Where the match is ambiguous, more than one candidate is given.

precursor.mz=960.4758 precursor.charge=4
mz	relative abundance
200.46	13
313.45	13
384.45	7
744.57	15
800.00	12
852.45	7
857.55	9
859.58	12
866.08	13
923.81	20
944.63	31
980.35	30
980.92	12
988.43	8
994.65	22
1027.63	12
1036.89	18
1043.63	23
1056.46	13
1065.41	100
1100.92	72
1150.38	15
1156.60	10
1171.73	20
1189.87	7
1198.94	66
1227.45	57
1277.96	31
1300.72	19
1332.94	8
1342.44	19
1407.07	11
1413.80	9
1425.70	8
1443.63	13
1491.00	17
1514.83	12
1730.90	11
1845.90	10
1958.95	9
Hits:
- AQLASWSDPAEETGPVAGILDTDTLEKVSITEAMHR (almost certain, 99%)
PTMs: none | Elemental formula: C165H264N44O59S | Calculated monoisotopic mass: 3837.8731 Da | Bond coverage: 23 of 35 | Protein: Plectin isoform X1 (PLEC, A0A6J0ULI9) | Organism: Pogona vitticeps | Measured neutral mass: 3837.874 Da
Peak identities: 1065.41 is y19++, 1100.92 is y20++, 1198.94 is y22++, 1227.45 is y23++, 944.63 is y8, 1277.96 is y24++, 980.35 is y17++, 1043.63 is y9, 994.65 is y28+++, 923.81 is y16++, 1171.73 is y10, 1300.72 is y11, 1342.44 is y25++, 1036.89 is y18++, 1491.00 is y28++, 1150.38 is y21++, 744.57 is y6 or b7, 313.45 is b3, 866.08 is y15++, 200.46 is b2, 1443.63 is b14, 859.58 is b8, 1027.63 is b10, 1514.83 is y13, 1407.07 is y26++, 1730.90 is y15, 1845.90 is y16, 1156.60 is b11, 857.55 is y7, 1413.80 is y12, 1958.95 is y17, 1425.70 is b14-H2O, 988.43 is y28-H2O+++ or b20-H2O++, 852.45 is y24+++, 1189.87 is y22-H2O++, 384.45 is b4

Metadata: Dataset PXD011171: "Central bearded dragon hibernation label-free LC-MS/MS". Taxon: Pogona vitticeps. The peptides result from digestion with trypsin. Tandem mass spectra were obtained on Orbitrap Fusion Lumos. Fragment masses are of low resolution, good to about 0.5 m/z.